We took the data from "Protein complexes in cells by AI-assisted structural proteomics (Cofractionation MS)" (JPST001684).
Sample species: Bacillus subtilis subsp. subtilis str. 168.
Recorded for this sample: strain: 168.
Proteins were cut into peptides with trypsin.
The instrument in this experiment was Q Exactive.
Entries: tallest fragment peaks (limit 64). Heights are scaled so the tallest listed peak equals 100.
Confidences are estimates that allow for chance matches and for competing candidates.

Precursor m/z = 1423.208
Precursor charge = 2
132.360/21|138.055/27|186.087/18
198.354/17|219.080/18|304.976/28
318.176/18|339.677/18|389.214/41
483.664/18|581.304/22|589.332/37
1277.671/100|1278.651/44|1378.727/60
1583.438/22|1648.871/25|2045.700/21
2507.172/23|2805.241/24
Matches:
1. AM(ox)ANAGISVDFFNITPSEIVYTVAGNK: high, 90%
Chemical formula: C127H197N31O41S
Calculated monoisotopic mass: 2844.4004 Da
Explained intensity: 60%
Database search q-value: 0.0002
Ion assignments: int. AN (186.087); b(2) (219.080); y(3) (318.176); y(4) (389.214); b(7)-CH4SO (581.304); y(6) (589.332); y(12) (1277.671); y(24)(2+) (1278.651); y(13) (1378.727)